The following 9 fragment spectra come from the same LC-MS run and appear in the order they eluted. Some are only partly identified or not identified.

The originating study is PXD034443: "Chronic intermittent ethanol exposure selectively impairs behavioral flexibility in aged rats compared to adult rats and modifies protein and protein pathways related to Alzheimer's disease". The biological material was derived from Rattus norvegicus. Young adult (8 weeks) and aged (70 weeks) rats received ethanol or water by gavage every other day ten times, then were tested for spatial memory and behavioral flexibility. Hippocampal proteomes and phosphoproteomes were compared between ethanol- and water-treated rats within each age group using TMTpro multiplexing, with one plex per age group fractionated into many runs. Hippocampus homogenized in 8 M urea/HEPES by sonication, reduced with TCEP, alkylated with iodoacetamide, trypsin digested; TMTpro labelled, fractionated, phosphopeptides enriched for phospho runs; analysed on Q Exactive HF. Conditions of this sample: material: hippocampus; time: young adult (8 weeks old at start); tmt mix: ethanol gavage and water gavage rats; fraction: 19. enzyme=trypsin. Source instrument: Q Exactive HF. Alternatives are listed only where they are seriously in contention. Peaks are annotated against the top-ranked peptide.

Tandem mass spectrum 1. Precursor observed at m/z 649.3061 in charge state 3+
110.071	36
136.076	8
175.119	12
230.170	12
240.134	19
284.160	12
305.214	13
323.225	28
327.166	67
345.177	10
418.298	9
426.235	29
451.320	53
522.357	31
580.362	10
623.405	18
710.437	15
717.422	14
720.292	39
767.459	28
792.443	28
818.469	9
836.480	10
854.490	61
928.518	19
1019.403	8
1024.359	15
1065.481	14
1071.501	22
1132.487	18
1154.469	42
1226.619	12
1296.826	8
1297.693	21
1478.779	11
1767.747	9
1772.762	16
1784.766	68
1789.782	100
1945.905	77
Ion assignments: 1945.905 = precursor; 1154.469 = y9; 720.292 = y5; 792.443 = b5; 1024.359 = y8-NH3; 305.214 = whole tag; 1226.619 = b9; 175.119 = y1; 418.298 = b1
Sequences that fit:
1. (+304.21)-LTGTDIPSDQPC(+57.02)C(+57.02)R, carrying a sodium ion in place of a proton (+21.982 Da) at an undetermined site	40%
Measured neutral mass: 1944.896 Da

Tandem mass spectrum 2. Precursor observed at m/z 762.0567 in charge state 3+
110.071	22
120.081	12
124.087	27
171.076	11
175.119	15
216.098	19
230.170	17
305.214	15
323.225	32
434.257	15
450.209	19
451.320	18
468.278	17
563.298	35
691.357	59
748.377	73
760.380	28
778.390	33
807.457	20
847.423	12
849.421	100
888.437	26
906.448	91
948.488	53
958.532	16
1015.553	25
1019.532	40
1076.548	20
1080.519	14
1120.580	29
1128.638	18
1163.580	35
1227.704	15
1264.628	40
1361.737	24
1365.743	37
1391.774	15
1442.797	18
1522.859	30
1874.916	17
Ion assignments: 748.377 = y6; 175.119 = y1; 305.214 = whole tag; 120.081 = F immonium; 847.423 = b6
Sequences that fit:
1. (+304.21)-GGNQGEGSTELQAPMPTFR as its M+3 isotope	55%
Measured neutral mass: 2283.148 Da (M+3 peak)

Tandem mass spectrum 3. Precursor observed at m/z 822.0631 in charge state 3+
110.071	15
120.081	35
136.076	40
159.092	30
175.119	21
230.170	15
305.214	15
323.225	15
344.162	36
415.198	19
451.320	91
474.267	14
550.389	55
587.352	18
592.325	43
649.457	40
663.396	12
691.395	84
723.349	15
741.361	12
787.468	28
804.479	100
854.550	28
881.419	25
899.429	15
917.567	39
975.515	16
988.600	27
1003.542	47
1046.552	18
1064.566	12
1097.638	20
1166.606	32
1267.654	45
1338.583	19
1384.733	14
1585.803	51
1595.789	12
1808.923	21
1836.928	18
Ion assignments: 881.419 = b6-H2O; 175.119 = y1; 1338.583 = y11; 899.429 = b6; 305.214 = whole tag; 723.349 = b4-H2O; 741.361 = b4
Sequences that fit:
1. (+304.21)-AMSM(+15.99)ASILTNTMEELEESR as its M+1 isotope	35%
2. (+304.21)-AM(+15.99)SMASILTNTMEELEESR as its M+1 isotope	25%
Measured neutral mass: 2463.167 Da (M+1 peak)

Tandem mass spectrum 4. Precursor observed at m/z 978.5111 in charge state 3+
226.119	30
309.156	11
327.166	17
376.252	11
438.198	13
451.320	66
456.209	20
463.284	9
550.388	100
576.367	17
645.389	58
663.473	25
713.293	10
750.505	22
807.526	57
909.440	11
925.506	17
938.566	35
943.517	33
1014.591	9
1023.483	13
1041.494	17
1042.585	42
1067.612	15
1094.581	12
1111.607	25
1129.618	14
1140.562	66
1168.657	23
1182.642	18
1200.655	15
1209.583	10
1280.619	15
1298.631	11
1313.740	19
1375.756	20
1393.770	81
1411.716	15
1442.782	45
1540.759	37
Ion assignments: 550.388 = y2; 1393.770 = y10; 1140.562 = b8; 451.320 = y1; 645.389 = b4-H3PO4; 807.526 = y5; 1442.782 = b12-H3PO4; 1042.585 = b8-H3PO4; 1540.759 = b12; 938.566 = y6; 943.517 = b7-H3PO4; 226.119 = internal-PQ; 663.473 = y3; 1168.657 = y8; 750.505 = y4; 456.209 = internal-EPQT; 1375.756 = y10-H2O; 1313.740 = b11-H3PO4; 576.367 = b3; 1041.494 = b7; 327.166 = internal-PQT; 1067.612 = y7; 1200.655 = b10-H3PO4; 1280.619 = b10-H2O; 1411.716 = b11; 1129.618 = b9-H3PO4; 1023.483 = b7-H2O; 376.252 = b1; 909.440 = b6-H2O; 309.156 = internal-PQT-H2O; 1298.631 = b10; 1209.583 = b9-H2O; 463.284 = b2
Sequences that fit:
1. (+304.21)-ASIS(+79.97)PSNVSALEPQTEMGSIVK(+304.21)	99%
Modifications: a TMTpro tag on the N-terminus, phosphorylation on S4 and a TMTpro tag on K22 | Monoisotopic mass: 2932.5114 Da | Precursor error: +0.0 ppm | Explained intensity: 90% | Cleavages seen: 16 of 21 | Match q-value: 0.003 | From protein: Reticulon-4 (Rtn4, Q9JK11) | Protein positions: 919-940 | Species: Rattus norvegicus | Measured neutral mass: 2932.511 Da

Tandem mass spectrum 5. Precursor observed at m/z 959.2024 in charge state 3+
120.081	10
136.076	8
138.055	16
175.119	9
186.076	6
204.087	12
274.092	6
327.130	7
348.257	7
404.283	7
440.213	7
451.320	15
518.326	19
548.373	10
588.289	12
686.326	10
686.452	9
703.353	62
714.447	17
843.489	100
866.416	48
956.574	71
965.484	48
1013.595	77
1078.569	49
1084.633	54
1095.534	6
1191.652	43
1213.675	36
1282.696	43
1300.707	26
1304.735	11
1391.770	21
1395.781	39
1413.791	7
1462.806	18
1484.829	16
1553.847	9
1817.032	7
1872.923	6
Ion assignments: 843.489 = b5; 1013.595 = b7; 956.574 = b6; 703.353 = y5; 1084.633 = b8; 1078.569 = y8; 965.484 = y7; 866.416 = y6; 1282.696 = b10-H2O; 1191.652 = y9; 1395.781 = b11-H2O; 1213.675 = b9; 1300.707 = b10; 1391.770 = y11; 518.326 = b2; 1462.806 = y12; 714.447 = b4; 1484.829 = b12; 588.289 = y4-H2O; 1304.735 = y10; 686.326 = y5-NH3; 175.119 = y1; 686.452 = a4; 1553.847 = b13-H2O; 136.076 = Y immonium; 440.213 = internal-NPVE; 404.283 = b1; 1413.791 = b11
Sequences that fit:
1. (+304.21)-VNPVEIGAESLASLLIVYPW(+15.99)TQR	60%
2. (+304.21)-VNPVEIGAESLASLLIVYP(+15.99)WTQR	15%
Measured neutral mass: 2874.585 Da

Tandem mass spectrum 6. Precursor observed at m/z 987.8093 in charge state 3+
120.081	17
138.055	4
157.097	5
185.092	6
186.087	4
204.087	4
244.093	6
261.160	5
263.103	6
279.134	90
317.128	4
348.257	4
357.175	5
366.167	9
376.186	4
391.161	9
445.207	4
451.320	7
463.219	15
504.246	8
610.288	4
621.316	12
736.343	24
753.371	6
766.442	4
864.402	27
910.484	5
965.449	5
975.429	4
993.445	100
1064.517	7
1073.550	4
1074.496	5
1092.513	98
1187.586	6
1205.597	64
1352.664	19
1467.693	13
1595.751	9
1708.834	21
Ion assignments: 993.445 = b7; 1092.513 = b8; 279.134 = y2; 1205.597 = b9; 864.402 = b6; 736.343 = b5; 1708.834 = b13; 1352.664 = b10; 120.081 = F immonium; 463.219 = y4; 1467.693 = b11; 621.316 = b4; 1595.751 = b12; 391.161 = internal-FDQ; 366.167 = y3; 504.246 = internal-LFDQ; 1064.517 = a8; 185.092 = internal-PS; 244.093 = internal-DQ; 1187.586 = b9-H2O; 263.103 = internal-FD; 357.175 = internal-QEV; 1074.496 = b8-H2O; 965.449 = a7; 261.160 = internal-LF; 157.097 = internal-PS-CO; 610.288 = y5; 975.429 = b7-H2O; 376.186 = internal-LFD; 186.087 = internal-GQ; 317.128 = internal-MGQ; 445.207 = y4-H2O
Sequences that fit:
1. (+304.21)-GSGDDQEVLFDQILMGQVDFPSPY	99%
Modifications: a TMTpro tag on the N-terminus | Monoisotopic mass: 2960.4074 Da | Precursor error: -0.5 ppm | Explained intensity: 94% | Cleavages seen: 14 of 23 | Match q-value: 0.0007 | Measured neutral mass: 2960.406 Da | Cleavage: one end was not made by the enzyme

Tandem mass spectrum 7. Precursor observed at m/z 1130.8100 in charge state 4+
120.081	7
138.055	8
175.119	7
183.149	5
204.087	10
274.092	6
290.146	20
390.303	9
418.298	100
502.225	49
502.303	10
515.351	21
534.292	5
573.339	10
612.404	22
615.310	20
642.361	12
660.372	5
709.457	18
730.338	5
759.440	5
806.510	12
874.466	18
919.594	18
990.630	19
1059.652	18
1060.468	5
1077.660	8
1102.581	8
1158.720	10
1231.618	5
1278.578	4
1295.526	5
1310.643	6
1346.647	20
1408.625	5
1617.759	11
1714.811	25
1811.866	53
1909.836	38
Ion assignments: 418.298 = b1; 1811.866 = y16-H3PO4; 502.225 = y4; 1909.836 = y16; 1714.811 = y15-H3PO4; 612.404 = b3; 515.351 = b2; 290.146 = y2; 615.310 = y5; 990.630 = b7; 1059.652 = b8-H2O; 709.457 = b4; 919.594 = b6; 806.510 = b5; 1617.759 = y14-H3PO4; 1158.720 = b9-H2O; 502.303 = internal-PPPPL; 573.339 = internal-PPPPLA; 390.303 = a1; 1077.660 = b8; 175.119 = y1; 120.081 = F immonium; 534.292 = internal-PPPLE; 1060.468 = y9-H3PO4; 730.338 = y6; 1278.578 = y11-H3PO4
Sequences that fit:
1. (+304.21)-IPPPPLASVDLDEDFLFTEPLPPPLEFANS(+79.97)FDIPDDR	95%
Modifications: a TMTpro tag on the N-terminus and phosphorylation on S30 | Monoisotopic mass: 4519.2089 Da | Precursor error: +0.4 ppm | Explained intensity: 82% | Cleavages seen: 14 of 36 | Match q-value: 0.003 | Measured neutral mass: 4519.211 Da

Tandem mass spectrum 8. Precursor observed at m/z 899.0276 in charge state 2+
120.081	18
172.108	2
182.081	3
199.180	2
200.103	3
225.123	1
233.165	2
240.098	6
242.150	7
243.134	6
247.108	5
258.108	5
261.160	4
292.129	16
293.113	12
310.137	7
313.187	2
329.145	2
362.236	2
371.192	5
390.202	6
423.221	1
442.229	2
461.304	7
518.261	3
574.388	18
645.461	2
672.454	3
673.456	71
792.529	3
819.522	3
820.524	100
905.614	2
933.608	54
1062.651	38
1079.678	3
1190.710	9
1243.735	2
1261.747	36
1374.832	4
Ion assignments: 820.524 = b5; 673.456 = b4; 933.608 = b6; 1062.651 = b7; 1261.747 = b9; 120.081 = F immonium; 574.388 = b3; 292.129 = y2-H2O; 293.113 = y2-NH3; 1190.710 = b8; 310.137 = y2; 242.150 = internal-IQ; 461.304 = b2; 243.134 = internal-LE; 240.098 = internal-EQ-H2O; 390.202 = internal-FLE; 258.108 = internal-EQ; 371.192 = internal-LEQ; 261.160 = internal-FL; 1374.832 = b10; 182.081 = y1; 200.103 = internal-QA; 518.261 = internal-FLEQ; 792.529 = a5; 329.145 = internal-EQA; 233.165 = internal-FL-CO; 313.187 = internal-QAL; 645.461 = a4; 1243.735 = b9-H2O; 905.614 = a6; 442.229 = internal-LEQA; 362.236 = b1; 172.108 = internal-QA-CO; 423.221 = y3; 225.123 = internal-LE-H2O
Sequences that fit:
1. (+304.21)-GVLVFLEQALIQY	99%
Modifications: a TMTpro tag on the N-terminus | Monoisotopic mass: 1796.0409 Da | Precursor error: -0.1 ppm | Explained intensity: 97% | Cleavages seen: 12 of 12 | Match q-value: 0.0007 | From protein: Serine--tRNA ligase, cytoplasmic (Sars1, Q6P799) | Protein positions: 198-210 | Species: Rattus norvegicus | Measured neutral mass: 1796.041 Da | Cleavage: one end was not made by the enzyme

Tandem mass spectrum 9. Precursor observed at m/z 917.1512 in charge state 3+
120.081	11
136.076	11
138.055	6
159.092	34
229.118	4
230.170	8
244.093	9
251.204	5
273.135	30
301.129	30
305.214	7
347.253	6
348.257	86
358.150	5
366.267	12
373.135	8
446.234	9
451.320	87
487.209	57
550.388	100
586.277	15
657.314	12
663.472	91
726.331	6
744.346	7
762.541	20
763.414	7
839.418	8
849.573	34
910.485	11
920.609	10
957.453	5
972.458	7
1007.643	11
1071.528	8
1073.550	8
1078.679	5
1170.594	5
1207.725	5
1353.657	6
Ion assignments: 550.388 = y2; 663.472 = y3; 451.320 = y1; 487.209 = b3; 159.092 = W immonium; 849.573 = y5; 273.135 = a2; 301.129 = b2; 762.541 = y4; 586.277 = b4; 657.314 = b5; 1007.643 = y7; 920.609 = y6; 244.093 = internal-EN; 373.135 = internal-ENE; 1071.528 = b9; 839.418 = b7-H2O; 972.458 = b8; 744.346 = b6; 305.214 = whole tag; 726.331 = b6-H2O; 1207.725 = y9; 1078.679 = y8; 1170.594 = b10; 229.118 = internal-ID
Sequences that fit:
1. NWWVASIDVVENEEASASVIVK(+304.21)	99%
Modifications: a TMTpro tag on K22 | Monoisotopic mass: 2748.4295 Da | Precursor error: +0.8 ppm | Explained intensity: 76% | Cleavages seen: 17 of 21 | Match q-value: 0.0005 | From protein: Dihydropteridine reductase (Qdpr, P11348) | Protein positions: 31-52 | Species: Rattus norvegicus | Measured neutral mass: 2748.432 Da